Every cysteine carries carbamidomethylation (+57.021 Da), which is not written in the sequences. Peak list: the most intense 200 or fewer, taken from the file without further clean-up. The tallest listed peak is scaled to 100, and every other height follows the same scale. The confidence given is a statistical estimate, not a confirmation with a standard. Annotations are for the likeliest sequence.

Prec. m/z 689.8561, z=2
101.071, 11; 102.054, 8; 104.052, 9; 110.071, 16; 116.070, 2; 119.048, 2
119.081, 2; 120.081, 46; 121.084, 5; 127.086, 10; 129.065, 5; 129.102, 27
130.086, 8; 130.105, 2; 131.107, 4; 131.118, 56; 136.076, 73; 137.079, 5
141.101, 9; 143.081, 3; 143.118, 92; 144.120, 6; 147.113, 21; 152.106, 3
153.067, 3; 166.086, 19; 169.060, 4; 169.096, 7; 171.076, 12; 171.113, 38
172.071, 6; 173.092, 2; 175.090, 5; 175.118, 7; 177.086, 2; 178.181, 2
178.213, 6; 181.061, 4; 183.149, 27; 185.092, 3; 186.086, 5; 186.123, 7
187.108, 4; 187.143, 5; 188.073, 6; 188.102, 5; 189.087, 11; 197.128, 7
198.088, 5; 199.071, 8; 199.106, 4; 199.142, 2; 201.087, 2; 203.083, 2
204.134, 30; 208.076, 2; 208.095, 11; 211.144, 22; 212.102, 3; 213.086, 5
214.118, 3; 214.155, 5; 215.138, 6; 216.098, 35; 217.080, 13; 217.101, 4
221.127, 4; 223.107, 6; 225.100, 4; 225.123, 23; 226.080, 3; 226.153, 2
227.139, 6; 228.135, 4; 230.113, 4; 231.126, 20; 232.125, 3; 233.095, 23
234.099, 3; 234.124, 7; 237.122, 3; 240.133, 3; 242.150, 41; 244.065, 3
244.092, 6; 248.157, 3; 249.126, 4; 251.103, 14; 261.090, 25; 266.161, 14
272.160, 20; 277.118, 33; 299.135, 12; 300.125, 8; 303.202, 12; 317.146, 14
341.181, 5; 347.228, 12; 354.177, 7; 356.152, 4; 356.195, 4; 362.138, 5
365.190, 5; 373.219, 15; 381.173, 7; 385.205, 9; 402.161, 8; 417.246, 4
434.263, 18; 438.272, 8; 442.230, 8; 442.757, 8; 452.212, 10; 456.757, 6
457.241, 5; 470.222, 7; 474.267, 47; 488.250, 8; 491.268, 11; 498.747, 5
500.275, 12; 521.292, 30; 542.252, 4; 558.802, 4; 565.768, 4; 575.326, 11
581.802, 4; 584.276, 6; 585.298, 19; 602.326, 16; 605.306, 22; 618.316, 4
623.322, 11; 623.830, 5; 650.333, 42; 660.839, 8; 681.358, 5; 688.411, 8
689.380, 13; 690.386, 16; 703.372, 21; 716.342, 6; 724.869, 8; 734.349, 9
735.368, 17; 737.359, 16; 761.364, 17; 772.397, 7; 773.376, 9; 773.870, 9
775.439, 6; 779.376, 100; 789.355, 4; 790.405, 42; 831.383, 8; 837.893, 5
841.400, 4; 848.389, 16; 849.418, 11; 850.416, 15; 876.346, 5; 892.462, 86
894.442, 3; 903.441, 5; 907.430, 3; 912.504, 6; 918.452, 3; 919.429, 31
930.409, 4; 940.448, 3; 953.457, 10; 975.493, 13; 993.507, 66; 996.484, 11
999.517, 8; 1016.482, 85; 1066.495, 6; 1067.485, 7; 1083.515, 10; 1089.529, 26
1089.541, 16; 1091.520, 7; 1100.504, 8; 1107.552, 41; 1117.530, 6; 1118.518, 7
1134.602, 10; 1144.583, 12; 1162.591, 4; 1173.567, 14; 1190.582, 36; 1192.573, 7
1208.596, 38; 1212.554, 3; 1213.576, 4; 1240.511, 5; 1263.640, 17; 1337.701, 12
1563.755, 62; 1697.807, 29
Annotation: 147.113 (y1 +K), 347.228 (y3 +SL), 434.263 (y4 +S), 521.292 (y5 +S), 650.333 (y6 +E), 779.376 (y7 +E), 892.462 (y8 +L), 993.507 (y9 +T), 1107.552 (y10 +N), 1208.596 (y11 +T), 171.113 (b2 +GI), 272.160 (b3 +T), 129.102 (y1-H2O), 130.086 (y1-NH3), 761.364 (y7-H2O), 975.493 (y9-H2O), 488.250 (y9-H2O++), 1089.541 (y10-H2O), 1190.582 (y11-H2O), 470.222 (b5-NH3), 841.400 (b8-NH3), 143.118 (a2), 299.135 (int. TNT-H2O), 317.146 (int. TNT), 102.054 (immonium E), 130.105 (y1-H2O isotope), 144.120 (a2 isotope)
Peptide matches:
1. GITNTLEESSSLK: 99%
Theoretical neutral mass: 1377.6987 Da; Mass error: -0.8 ppm; Explained intensity: 30%; Bonds covered: 10 of 12; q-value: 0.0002; Precursor neutral mass: 1377.698 Da

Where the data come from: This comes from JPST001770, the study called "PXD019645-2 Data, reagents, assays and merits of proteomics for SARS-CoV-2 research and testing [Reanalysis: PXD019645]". Digested with trypsin. Instrument: Orbitrap Fusion Lumos.